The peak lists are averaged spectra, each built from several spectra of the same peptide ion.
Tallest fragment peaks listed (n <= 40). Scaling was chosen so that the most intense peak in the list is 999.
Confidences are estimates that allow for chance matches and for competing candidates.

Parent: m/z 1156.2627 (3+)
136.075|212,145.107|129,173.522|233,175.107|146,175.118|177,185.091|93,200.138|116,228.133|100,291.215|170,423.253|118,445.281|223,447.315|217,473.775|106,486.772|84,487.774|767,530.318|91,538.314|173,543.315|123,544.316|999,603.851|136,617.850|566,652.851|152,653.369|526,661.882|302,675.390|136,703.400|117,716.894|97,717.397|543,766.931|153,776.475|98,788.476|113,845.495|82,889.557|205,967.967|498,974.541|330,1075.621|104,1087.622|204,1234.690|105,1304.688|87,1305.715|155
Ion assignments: cleaved tag 145.107, y1 175.118, internal PS 185.091, internal QV-28 200.138, internal QV 228.133, b5^2+ 423.253, y6^2+ 445.281, y2 447.315, b6^2+ 487.774, y8^2+ 538.314, b7^2+ 544.316, b8^2+ 617.850, y11^2+ 652.851, b9^2+ 653.369, b3 675.390, b10^2+ 717.397, b11^2+ 766.931, y5 776.475, b4 788.476, b5 845.495, y6 889.557, y17^2+ 967.967, b6 974.541, y8 1075.621, b7 1087.622, b8 1234.690, y11 1304.688, b9 1305.715
Ranked matches:
* (itraq4)-K(itraq4)EELGELFAQVPSMGEEGGDADLSIEK(itraq4)R [0.99]
Molecular formula: C141[13C]9H244N37[15N]3O51S
Bonds covered: 15 of 27

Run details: This one is from Plasmodium falciparum. Fragmentation used: HCD.